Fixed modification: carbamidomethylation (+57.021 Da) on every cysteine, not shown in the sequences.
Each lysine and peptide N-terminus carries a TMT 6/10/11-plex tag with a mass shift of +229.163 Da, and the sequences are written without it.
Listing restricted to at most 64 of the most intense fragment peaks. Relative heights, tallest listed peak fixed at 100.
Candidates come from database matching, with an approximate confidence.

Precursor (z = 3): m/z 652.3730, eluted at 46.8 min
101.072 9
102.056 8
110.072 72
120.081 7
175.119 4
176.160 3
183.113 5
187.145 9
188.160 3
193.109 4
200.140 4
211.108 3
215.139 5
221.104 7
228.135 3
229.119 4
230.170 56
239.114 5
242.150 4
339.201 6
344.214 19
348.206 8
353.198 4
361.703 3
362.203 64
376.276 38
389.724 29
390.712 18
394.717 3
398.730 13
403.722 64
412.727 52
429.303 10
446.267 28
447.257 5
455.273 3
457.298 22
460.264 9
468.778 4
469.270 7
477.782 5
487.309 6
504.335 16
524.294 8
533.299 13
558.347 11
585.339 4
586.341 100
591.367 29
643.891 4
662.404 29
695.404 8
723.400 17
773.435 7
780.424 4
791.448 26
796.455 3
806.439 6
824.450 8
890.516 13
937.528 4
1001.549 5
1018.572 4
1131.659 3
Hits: {"NIEHTLQVEASQK": "99%"}
Calculated monoisotopic mass: 1954.0889 Da; Precursor mass error: +4.2 ppm; Explained intensity: 82%; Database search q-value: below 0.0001; Protein match: Serine hydrolase-like protein (Serhl, Q9EPB5); Residues: 147-159; Organism: Mus musculus
Fragment assignments:
586.34 → b3
110.07 → imm H
403.72 → b5-H2O^2
362.20 → b4^2
230.17 → cleaved tag
412.73 → b5^2
376.28 → y1
591.37 → y3
662.40 → y4
791.45 → y5
457.30 → b2
344.21 → b1
723.40 → b4
504.34 → y2
890.52 → y6
533.30 → b7^2
558.35 → a3
429.30 → a2
460.26 → b6-H2O^2
101.07 → imm Q
187.15 → internal TL-CO
824.45 → b5
695.40 → a4
102.06 → imm E
524.29 → b7-H2O^2
469.27 → b6^2
221.10 → internal HT-H2O
773.44 → y5-H2O
487.31 → y2-NH3
1001.55 → y7-NH3
239.11 → internal HT
215.14 → internal TL
229.12 → internal VE
1018.57 → y7
200.14 → internal QV-CO
242.15 → internal LQ
353.20 → b4-H2O^2
937.53 → b6
228.14 → internal QV
796.46 → a5
1131.66 → y8
211.11 → internal VE-H2O

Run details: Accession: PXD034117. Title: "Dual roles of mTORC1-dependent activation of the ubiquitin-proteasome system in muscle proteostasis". Organism: Mus musculus. The proteins underwent trypsin digestion. The instrument used was Q Exactive HF.